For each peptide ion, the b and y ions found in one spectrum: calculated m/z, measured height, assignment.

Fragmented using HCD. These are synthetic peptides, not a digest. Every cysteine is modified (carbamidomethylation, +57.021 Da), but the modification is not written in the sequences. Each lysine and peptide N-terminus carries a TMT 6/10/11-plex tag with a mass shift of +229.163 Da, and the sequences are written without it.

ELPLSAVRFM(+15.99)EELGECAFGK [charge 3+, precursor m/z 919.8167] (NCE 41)
359.213	100	b1+
376.276	28	y1+
433.297	35	y2+
472.297	50	b2+
548.340	9	b8++
569.350	7	b3+
580.366	22	y3+
651.403	14	y4+
682.434	12	b4+
769.466	13	b5+
811.433	15	y5+
840.503	18	b6+
939.571	10	b7+
997.497	11	y7+
1110.582	6	y8+
1143.577	2	y18++
1239.624	3	y9+

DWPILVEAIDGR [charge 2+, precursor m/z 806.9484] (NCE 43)
175.119	12	y1+
232.140	98	y2+
345.197	100	b1+
347.167	5	y3+
460.251	2	y4+
531.289	40	y5+
628.329	11	b3+
660.331	4	y6+
741.413	22	b4+
759.400	4	y7+
854.497	18	b5+
872.484	6	y8+
953.566	4	b6+
985.568	3	y9+
1082.608	18	b7+
1153.646	2	b8+
1268.700	10	y11+

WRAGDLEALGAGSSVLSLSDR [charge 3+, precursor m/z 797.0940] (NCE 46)
175.119	56	y1+
286.679	4	b2++
290.146	5	y2+
350.708	2	b4++
377.178	9	y3+
408.222	100	b5++
416.250	7	b1+
464.764	7	b6++
490.262	8	y4+
529.285	58	b7++
564.804	24	b8++
572.351	3	b2+
577.294	17	y5+
621.346	6	b9++
649.856	16	b10++
685.375	7	b11++
690.378	17	y6+
713.886	5	b12++
757.402	2	b13++
789.446	4	y7+
815.436	28	b5+
876.479	6	y8+
928.520	3	b6+
963.511	4	y9+
1020.532	8	y10+
1057.563	13	b7+
1091.569	3	y11+
1128.600	7	b8+
1148.591	8	y12+

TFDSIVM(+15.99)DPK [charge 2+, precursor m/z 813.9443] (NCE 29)
331.218	3	b1+
376.276	2	y1+
473.328	100	y2+
478.286	2	b2+
588.355	3	y3+
593.313	16	b3+
680.345	2	b4+
735.391	3	y4+
793.429	6	b5+
834.459	3	y5+
892.498	5	b6+
1034.575	7	y7+
1039.533	2	b7+
1149.602	1	y8+
1154.560	47	b8+
1296.671	1	y9+

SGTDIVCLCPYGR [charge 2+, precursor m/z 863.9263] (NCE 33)
175.119	32	y1+
232.140	5	y2+
317.202	24	b1+
374.224	8	b2+
492.257	24	y4+
590.298	100	b4+
652.287	13	y5+
703.382	34	b5+
765.371	10	y6+
802.451	40	b6+
925.402	19	y7+
962.481	26	b7+
1024.470	19	y8+
1075.566	17	b8+
1137.554	53	y9+
1235.596	24	b9+
1252.581	7	y10+
1353.629	5	y11+
1410.650	7	y12+
1552.734	5	b12+

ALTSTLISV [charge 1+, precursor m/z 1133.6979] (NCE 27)
301.207	7	b1+
414.291	14	b2+
515.339	16	b3+
602.371	14	b4+
703.419	31	b5+
816.503	75	b6+
929.587	100	b7+
1016.619	29	b8+

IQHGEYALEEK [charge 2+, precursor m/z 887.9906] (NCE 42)
343.254	99	b1+
376.276	58	y1+
397.722	10	b5++
471.313	100	b2+
479.253	5	b6++
505.318	37	y2+
514.772	2	b7++
608.372	23	b3+
634.361	27	y3+
665.393	18	b4+
747.445	20	y4+
794.436	31	b5+
818.482	17	y5+
957.499	18	b6+
981.545	11	y6+
1028.536	11	b7+
1110.588	3	y7+
1141.620	3	b8+
1167.609	11	y8+
1270.663	3	b9+
1304.668	5	y9+

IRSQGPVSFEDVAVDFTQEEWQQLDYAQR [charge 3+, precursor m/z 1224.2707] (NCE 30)
175.119	8	y1+
303.178	8	y2+
343.254	4	b1+
374.215	13	y3+
484.298	4	b7++
499.355	3	b2+
527.814	4	b8++
537.278	26	y4+
601.348	3	b9++
652.305	22	y5+
665.869	10	b10++
714.446	4	b4+
723.383	97	b11++
765.389	19	y6+
771.467	2	b5+
772.917	44	b12++
808.436	79	b13++
857.970	35	b14++
893.448	26	y7+
915.483	100	b15++
967.589	8	b7+
989.018	23	b16++
1021.506	25	y8+
1039.541	17	b17++
1054.621	3	b8+
1103.571	20	b18++
1168.092	25	b19++
1201.689	5	b9+
1207.585	32	y9+
1232.613	33	b20++
1325.653	11	b21++
1330.732	6	b10+
1336.628	21	y10+
1389.682	13	b22++
1445.759	11	b11+
1453.712	5	b23++
1465.671	15	y11+
1510.254	4	b24++
1544.827	4	b12+
1567.767	7	b25++
1593.729	7	y12+
1615.864	5	b13+
1694.777	8	y13+
1714.932	4	b14+
1829.959	3	b15+
1841.845	5	y14+
1956.872	6	y15+

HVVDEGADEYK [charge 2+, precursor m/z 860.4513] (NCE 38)
367.229	100	b1+
376.276	36	y1+
466.298	56	b2+
539.339	32	y2+
565.366	23	b3+
668.382	41	y3+
680.393	51	b4+
783.409	11	y4+
809.435	11	b5+
854.446	7	y5+
866.457	6	b6+
911.467	22	y6+
937.494	7	b7+
1040.510	22	y7+
1052.521	19	b8+
1155.537	19	y8+
1181.564	9	b9+
1254.605	21	y9+
1344.627	2	b10+
1353.674	17	y10+